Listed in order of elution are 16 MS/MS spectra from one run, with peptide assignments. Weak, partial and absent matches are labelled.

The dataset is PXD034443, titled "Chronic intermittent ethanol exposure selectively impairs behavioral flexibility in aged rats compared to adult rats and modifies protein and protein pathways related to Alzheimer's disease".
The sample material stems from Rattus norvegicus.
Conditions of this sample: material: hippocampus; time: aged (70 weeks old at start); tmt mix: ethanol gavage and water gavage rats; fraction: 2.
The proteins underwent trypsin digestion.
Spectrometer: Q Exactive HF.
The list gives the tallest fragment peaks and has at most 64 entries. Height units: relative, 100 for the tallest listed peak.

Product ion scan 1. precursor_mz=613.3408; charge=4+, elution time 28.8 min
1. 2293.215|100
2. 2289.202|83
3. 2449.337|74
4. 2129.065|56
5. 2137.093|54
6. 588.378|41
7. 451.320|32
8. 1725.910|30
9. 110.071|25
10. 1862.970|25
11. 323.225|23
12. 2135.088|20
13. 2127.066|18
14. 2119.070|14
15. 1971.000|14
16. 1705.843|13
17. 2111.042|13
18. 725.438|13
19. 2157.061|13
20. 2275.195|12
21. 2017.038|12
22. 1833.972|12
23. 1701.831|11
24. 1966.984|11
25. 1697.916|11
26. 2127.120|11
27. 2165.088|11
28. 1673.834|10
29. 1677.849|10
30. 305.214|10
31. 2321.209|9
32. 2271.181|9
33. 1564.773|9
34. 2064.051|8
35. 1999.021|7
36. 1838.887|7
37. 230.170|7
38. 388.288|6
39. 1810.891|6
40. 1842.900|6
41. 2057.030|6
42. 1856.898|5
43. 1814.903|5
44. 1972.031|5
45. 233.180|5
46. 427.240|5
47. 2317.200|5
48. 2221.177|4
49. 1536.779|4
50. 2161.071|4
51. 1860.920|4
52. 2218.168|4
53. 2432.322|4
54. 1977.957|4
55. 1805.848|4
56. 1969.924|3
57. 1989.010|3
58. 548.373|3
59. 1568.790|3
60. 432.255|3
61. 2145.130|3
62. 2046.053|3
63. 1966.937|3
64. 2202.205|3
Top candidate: no peptide assigned

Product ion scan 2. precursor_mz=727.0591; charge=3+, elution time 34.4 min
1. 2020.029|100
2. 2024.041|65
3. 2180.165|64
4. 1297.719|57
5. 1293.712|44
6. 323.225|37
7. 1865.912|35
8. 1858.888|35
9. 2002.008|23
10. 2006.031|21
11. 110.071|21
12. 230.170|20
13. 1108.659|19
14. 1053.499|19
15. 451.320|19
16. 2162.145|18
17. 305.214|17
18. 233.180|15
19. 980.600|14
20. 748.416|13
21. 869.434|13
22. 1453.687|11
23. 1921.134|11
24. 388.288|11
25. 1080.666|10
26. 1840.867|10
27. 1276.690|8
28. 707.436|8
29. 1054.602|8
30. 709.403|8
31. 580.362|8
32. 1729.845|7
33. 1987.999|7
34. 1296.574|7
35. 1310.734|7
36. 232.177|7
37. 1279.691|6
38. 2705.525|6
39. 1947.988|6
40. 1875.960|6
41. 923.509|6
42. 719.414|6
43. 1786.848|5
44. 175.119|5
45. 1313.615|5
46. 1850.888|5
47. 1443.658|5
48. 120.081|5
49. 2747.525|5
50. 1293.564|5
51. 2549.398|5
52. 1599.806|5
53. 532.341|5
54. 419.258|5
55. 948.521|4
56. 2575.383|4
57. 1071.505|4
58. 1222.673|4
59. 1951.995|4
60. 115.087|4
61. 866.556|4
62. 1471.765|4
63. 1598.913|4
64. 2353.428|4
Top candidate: unidentified

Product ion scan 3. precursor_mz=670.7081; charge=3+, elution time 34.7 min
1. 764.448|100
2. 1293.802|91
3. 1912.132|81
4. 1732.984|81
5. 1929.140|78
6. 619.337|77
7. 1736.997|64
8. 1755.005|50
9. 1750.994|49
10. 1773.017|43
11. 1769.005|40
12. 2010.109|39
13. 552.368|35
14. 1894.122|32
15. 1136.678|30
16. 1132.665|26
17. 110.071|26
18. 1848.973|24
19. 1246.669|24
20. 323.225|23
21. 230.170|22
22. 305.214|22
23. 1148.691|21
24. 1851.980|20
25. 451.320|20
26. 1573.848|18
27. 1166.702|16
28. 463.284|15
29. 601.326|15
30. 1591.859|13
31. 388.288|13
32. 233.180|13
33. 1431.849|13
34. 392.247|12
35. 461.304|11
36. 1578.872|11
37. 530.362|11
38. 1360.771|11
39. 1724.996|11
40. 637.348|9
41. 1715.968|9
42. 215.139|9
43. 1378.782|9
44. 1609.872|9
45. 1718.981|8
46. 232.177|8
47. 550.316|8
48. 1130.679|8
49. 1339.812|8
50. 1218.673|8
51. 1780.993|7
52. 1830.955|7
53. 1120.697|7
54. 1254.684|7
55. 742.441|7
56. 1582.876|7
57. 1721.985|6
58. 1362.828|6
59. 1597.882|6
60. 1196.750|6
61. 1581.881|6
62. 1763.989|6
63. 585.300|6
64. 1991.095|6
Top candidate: not identified

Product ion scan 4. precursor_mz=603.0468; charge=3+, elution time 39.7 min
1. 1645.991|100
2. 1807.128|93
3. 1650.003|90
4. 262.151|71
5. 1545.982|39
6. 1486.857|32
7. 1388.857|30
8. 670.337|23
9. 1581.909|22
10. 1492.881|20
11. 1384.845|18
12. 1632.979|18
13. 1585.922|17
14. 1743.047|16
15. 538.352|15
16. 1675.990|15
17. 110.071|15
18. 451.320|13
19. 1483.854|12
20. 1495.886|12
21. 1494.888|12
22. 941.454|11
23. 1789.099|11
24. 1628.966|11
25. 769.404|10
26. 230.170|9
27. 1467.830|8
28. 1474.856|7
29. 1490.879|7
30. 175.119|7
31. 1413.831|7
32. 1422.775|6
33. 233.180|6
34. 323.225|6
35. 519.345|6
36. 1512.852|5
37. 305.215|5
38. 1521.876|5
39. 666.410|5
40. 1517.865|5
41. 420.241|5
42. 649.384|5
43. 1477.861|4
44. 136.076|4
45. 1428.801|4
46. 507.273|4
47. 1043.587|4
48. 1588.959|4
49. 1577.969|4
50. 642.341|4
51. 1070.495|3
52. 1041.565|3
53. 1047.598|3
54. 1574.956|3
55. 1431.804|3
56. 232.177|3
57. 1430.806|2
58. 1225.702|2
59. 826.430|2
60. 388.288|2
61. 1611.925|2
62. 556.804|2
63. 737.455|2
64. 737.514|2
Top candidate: no peptide assigned

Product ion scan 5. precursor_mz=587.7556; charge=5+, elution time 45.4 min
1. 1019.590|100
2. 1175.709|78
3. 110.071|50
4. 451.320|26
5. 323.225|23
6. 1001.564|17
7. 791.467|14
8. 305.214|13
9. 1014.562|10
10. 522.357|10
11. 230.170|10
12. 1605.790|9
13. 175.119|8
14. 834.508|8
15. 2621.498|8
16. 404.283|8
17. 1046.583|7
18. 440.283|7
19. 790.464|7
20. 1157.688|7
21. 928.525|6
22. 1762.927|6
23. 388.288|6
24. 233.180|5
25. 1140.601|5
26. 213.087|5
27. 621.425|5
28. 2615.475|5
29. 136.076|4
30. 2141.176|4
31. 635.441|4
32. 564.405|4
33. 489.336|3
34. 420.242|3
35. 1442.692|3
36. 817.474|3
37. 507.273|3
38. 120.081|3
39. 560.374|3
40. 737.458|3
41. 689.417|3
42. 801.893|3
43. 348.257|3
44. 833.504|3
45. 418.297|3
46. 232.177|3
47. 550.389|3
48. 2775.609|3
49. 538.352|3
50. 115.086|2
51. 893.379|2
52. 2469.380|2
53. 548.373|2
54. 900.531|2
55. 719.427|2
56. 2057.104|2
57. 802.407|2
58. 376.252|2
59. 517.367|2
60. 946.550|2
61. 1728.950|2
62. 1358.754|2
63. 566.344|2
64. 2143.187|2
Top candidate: no confident match

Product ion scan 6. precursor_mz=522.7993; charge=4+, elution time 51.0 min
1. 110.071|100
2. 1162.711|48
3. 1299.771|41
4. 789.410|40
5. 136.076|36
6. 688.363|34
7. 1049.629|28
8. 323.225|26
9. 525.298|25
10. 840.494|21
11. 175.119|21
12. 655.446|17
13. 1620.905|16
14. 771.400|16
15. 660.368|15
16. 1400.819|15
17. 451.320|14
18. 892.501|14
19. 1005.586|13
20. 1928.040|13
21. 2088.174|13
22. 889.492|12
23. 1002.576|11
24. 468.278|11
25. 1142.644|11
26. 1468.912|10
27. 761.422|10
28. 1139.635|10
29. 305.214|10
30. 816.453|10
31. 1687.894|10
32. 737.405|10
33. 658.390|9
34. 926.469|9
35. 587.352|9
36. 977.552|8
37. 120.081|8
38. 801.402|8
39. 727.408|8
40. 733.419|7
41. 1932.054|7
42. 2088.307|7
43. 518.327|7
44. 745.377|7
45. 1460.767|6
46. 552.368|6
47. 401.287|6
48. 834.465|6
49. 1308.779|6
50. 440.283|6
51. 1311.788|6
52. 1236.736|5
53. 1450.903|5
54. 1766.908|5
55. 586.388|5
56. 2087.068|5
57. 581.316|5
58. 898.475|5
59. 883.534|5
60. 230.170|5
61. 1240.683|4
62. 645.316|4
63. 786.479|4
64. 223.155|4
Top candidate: no reliable match

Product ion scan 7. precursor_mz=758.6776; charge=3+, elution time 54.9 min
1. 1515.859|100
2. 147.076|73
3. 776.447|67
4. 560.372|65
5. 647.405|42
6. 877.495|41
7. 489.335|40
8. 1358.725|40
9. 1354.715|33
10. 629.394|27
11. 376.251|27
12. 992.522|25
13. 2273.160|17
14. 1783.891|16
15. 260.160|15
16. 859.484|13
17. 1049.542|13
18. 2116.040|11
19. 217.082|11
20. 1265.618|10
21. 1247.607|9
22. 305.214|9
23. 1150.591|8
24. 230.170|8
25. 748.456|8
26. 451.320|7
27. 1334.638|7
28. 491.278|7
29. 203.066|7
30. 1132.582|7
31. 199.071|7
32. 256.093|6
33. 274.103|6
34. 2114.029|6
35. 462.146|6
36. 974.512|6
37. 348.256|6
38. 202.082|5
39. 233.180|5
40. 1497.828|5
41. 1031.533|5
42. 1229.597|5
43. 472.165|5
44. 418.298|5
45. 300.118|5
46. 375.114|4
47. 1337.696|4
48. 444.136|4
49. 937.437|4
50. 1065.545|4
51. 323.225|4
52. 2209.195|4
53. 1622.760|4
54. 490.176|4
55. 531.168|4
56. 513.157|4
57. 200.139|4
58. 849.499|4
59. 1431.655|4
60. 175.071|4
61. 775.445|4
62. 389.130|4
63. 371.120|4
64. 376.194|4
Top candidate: unidentified

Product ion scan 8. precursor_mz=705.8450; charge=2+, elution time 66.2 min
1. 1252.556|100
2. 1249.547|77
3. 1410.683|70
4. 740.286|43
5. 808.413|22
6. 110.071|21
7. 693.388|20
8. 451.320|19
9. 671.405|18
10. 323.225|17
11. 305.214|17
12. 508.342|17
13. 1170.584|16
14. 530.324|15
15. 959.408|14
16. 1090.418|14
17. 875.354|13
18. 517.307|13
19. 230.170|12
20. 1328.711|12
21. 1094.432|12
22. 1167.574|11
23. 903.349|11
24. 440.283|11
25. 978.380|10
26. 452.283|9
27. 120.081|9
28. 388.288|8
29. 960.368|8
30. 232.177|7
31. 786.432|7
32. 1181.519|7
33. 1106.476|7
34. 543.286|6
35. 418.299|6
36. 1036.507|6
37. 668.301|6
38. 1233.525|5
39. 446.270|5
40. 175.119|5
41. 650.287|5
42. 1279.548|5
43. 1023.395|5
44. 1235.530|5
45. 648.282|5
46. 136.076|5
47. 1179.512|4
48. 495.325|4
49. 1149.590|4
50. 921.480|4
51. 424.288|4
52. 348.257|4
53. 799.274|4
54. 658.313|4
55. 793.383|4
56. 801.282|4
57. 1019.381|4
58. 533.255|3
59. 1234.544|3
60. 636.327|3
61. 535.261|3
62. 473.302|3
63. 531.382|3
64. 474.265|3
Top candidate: not identified

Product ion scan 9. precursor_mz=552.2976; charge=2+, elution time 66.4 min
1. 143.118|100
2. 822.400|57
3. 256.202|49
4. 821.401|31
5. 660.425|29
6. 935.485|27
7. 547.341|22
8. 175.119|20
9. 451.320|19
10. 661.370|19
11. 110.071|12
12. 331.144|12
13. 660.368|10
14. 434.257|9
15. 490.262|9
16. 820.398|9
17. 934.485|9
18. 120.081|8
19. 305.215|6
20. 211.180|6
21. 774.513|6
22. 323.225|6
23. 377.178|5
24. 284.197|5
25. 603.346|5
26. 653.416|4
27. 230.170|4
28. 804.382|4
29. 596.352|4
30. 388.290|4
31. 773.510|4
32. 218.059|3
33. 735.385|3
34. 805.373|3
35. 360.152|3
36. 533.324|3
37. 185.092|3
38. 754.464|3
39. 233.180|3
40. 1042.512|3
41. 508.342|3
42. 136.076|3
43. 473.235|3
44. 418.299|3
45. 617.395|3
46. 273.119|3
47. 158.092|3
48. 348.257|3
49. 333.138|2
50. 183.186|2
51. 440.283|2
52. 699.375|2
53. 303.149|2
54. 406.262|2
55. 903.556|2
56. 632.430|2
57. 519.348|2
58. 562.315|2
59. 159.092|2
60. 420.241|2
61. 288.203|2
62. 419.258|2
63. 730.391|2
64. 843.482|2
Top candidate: not identified

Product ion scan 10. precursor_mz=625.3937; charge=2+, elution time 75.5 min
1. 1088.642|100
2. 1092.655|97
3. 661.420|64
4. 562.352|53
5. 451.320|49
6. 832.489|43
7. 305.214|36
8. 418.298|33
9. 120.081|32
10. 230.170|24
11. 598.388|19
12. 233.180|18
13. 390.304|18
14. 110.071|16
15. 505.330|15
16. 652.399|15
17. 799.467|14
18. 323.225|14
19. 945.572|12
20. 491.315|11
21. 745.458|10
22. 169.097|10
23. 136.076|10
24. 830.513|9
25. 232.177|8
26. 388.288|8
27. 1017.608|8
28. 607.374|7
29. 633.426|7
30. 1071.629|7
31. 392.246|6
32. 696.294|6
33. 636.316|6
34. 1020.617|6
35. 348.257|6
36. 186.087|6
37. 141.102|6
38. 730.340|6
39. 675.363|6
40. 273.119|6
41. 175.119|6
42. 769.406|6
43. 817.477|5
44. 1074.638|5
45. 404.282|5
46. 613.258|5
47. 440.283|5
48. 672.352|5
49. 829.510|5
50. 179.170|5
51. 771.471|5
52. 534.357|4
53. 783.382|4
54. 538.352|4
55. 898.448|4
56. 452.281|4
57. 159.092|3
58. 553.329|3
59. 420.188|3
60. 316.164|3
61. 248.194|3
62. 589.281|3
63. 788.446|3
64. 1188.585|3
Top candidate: no reliable match

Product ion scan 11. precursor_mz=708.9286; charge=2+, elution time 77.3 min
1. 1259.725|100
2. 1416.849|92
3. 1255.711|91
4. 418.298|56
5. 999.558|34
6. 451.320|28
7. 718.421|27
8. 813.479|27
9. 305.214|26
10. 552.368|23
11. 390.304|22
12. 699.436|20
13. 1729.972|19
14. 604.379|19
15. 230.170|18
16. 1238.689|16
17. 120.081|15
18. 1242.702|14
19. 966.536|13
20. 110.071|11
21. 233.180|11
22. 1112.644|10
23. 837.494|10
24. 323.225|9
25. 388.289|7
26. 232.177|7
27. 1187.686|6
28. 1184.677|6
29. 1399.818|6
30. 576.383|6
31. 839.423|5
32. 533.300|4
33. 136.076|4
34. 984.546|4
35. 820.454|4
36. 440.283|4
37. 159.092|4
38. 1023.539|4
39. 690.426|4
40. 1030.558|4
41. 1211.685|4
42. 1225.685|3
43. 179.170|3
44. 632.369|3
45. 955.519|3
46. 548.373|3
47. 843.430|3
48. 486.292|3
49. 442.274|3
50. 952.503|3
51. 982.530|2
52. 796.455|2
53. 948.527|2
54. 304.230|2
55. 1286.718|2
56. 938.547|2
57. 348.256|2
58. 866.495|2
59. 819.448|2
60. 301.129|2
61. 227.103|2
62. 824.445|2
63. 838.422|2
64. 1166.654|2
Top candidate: no peptide assigned

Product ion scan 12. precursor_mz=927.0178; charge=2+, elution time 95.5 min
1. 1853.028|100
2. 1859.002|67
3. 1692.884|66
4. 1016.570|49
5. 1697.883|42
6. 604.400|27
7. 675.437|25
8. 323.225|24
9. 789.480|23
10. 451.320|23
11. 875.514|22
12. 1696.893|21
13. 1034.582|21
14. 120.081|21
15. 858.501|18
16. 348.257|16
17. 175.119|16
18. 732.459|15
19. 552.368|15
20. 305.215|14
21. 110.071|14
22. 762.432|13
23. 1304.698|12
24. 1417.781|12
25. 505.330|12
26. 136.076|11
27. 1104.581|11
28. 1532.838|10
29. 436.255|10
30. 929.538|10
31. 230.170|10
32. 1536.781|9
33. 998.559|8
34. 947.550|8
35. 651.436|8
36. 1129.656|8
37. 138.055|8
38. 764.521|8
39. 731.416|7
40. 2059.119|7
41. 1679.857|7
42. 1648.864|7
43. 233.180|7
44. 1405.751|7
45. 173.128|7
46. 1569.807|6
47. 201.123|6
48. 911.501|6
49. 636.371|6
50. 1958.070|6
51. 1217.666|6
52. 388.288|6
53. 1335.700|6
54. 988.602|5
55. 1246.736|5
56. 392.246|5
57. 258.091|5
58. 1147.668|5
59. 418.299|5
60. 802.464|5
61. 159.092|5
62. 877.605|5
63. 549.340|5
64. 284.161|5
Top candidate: [TMTpro]-MLSLSGGGPFSNLLR (prob. 85%)
Formula: C76[13C]7H138N20[15N]2O23S | Monoisotopic mass: 1852.0201 Da
What each peak is:
immonium F	120.08
y1	175.12
tag ion	305.22
b1	436.26
b2	549.34
b3	636.37
y6-H2O	731.42
y11	1104.58
y12	1217.67
y13	1304.70
y14	1417.78
parent	1853.03

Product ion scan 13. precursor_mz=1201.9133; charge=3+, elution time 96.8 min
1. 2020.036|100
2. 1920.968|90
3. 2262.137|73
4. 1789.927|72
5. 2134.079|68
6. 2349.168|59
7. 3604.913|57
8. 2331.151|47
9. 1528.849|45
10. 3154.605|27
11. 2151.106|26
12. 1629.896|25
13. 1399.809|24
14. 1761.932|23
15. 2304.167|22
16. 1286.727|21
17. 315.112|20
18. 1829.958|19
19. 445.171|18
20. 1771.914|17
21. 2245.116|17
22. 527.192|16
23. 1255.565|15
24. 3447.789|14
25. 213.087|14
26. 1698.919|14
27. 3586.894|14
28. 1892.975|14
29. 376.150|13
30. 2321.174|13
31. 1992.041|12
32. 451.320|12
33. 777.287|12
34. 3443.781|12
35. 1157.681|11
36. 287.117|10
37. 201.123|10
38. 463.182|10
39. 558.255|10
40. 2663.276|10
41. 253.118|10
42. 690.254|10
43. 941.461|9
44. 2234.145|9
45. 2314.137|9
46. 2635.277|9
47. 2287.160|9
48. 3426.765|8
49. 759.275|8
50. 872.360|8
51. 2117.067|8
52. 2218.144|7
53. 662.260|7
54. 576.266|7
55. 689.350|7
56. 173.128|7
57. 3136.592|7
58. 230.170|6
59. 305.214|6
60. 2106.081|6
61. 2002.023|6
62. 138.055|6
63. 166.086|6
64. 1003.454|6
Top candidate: no peptide assigned

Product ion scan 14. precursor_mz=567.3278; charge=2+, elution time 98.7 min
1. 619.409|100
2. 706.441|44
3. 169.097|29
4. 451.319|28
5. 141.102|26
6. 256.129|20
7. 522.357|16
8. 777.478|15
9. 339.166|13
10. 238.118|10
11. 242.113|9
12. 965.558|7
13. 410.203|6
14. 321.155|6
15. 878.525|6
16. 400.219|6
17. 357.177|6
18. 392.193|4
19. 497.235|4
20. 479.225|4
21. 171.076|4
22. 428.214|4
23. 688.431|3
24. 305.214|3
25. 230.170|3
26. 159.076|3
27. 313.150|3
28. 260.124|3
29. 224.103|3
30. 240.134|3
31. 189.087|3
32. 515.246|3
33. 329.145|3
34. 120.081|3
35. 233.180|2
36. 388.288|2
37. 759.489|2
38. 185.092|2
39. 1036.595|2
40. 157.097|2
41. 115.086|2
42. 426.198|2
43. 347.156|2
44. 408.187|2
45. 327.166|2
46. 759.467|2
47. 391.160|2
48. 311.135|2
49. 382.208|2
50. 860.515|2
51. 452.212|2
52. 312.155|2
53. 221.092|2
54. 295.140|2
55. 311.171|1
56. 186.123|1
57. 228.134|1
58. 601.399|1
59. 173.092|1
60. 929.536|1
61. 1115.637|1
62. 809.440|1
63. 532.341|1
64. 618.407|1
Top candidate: no peptide assigned

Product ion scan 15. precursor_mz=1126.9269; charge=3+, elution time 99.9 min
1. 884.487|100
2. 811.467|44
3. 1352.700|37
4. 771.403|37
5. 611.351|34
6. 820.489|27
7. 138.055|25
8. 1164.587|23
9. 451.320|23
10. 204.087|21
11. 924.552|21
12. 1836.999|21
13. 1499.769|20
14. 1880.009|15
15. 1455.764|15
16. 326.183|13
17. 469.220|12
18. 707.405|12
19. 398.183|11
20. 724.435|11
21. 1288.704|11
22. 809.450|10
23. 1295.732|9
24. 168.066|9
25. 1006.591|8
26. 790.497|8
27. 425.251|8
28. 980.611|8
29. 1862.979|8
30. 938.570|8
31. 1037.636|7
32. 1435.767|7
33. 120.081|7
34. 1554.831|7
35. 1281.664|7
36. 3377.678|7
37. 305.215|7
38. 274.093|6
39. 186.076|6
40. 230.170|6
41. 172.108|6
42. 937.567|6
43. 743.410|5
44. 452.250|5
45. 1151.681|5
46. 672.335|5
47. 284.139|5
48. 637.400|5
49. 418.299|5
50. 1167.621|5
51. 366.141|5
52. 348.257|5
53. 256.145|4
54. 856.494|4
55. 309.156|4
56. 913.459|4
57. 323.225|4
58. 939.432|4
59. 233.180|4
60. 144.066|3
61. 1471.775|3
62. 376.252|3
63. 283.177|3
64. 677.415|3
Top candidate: unidentified

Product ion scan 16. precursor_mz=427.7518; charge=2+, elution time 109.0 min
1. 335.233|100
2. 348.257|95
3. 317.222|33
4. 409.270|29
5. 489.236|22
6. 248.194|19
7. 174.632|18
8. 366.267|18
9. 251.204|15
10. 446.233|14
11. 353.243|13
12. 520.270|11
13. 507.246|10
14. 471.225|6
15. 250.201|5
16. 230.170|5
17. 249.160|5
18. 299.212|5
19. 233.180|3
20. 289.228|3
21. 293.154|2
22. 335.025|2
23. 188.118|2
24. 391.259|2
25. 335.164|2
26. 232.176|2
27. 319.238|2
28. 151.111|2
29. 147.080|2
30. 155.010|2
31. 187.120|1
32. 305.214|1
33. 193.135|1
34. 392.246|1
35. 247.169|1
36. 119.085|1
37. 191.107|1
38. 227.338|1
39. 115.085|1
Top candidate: unknown